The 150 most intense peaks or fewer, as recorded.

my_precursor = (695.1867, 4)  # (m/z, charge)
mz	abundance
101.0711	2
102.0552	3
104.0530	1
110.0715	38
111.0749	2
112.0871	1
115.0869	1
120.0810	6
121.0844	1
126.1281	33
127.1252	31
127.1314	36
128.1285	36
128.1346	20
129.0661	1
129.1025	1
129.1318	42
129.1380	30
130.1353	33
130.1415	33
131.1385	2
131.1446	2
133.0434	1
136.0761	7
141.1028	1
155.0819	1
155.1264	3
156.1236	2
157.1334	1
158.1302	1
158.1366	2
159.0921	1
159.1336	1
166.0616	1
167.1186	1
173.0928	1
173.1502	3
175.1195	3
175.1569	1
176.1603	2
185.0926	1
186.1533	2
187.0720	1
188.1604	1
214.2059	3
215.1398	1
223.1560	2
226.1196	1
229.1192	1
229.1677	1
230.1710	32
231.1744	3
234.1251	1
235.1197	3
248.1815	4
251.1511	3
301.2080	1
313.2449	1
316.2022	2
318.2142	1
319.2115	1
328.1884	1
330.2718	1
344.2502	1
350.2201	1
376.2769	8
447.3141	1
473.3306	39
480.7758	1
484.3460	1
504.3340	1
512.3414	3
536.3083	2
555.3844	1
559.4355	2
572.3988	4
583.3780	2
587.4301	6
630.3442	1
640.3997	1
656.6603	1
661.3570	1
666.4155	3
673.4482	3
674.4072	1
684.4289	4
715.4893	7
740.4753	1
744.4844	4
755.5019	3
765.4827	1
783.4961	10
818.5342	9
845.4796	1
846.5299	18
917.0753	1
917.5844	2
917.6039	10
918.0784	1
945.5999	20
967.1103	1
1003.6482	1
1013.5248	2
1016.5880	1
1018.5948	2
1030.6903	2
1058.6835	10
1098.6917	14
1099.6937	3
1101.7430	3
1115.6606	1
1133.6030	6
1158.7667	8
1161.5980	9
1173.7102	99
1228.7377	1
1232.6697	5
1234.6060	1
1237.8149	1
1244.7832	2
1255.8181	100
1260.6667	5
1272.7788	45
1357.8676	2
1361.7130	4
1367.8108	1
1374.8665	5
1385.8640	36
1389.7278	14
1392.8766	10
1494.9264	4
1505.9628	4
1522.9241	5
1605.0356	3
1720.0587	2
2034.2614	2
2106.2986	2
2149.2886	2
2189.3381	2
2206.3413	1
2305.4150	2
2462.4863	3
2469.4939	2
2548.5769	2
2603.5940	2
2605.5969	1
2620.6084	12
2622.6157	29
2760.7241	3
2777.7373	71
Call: [TMT6plex]-K[TMT6plex]QMVIDVLHPGK[TMT6plex]ATVPK[TMT6plex] (0.99)
Modified residues: a TMT 6/10/11-plex tag on the N-terminus, a TMT 6/10/11-plex tag on K1, a TMT 6/10/11-plex tag on K12 and a TMT 6/10/11-plex tag on K17
Elemental formula: C116[13C]16H225N27[15N]4O30S
Precursor mass error: +0.2 ppm
Intensity explained: 82%
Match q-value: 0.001
From protein: Small ribosomal subunit protein eS24 (RPS24, P62847)
Precursor neutral mass: 2776.718 Da
Ions assigned: 101.0711 [imm(Q)] | 104.0530 [imm(M)] | 110.0715 [imm(H)] | 111.0749 [imm(H) M+1] | 126.1281 [reporter ion] | 127.1252 [reporter ion] | 127.1314 [reporter ion] | 128.1285 [reporter ion] | 128.1346 [reporter ion] | 129.1318 [reporter ion] | 129.1380 [reporter ion] | 130.1353 [reporter ion] | 130.1415 [reporter ion] | 131.1385 [reporter ion] | 131.1446 [reporter ion] | 155.0819 [int. PG] | 173.0928 [int. AT] | 223.1560 [int. LH-CO] | 229.1192 [int. ID] | 230.1710 [tag ion] | 231.1744 [tag ion M+1] | 235.1197 [int. HP] | 251.1511 [int. LH] | 328.1884 [int. VID] | 350.2201 [int. VLH] | 376.2769 [y1] | 473.3306 [y2] | 512.3414 [int. PGK[TMT6plex]] | 559.4355 [a1] | 572.3988 [y3] | 583.3780 [int. PGK[TMT6plex]A] | 587.4301 [b1] | 673.4482 [y4] | 684.4289 [b8-H2O^2] | 715.4893 [b2] | 744.4844 [y5] | 783.4961 [int. PGK[TMT6plex]ATV] | 818.5342 [a3] | 846.5299 [b3] | 917.0753 [y13^2] | 917.5844 [y13^2 M+1] | 917.6039 [a4] | 918.0784 [y13^2 M+2] | 945.5999 [b4] | 1030.6903 [a5] | 1058.6835 [b5] | 1101.7430 [y6] | 1158.7667 [y7] | 1173.7102 [b6] | 1237.8149 [y8-H2O] | 1244.7832 [a7] | 1255.8181 [y8] | 1272.7788 [b7] | 1357.8676 [a8] | 1374.8665 [y9-H2O] | 1385.8640 [b8] | 1392.8766 [y9] | 1494.9264 [a9] | 1505.9628 [y10] | 1522.9241 [b9] | 1605.0356 [y11] | 1720.0587 [y12] | 2034.2614 [b12] | 2206.3413 [b14] | 2305.4150 [b15] | 2777.7373 [parent]

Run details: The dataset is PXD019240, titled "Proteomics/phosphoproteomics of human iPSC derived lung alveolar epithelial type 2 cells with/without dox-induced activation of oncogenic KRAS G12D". Sample source (organism): Homo sapiens. Experimental condition: strain: iPSC line with NKX2-1 GFP and SFTPC tdTomato reporters; material: iPSC-derived alveolar epithelial type 2 cells; genotype: doxycycline-inducible KRAS G12D in AAVS1; extract: whole proteome; tmt mix: doxycycline vs vehicle. Proteolysis was carried out with trypsin. Note that the instrument was Q Exactive HF-X. Processing: isotope clusters collapsed and converted to charge 1; other peaks left as measured.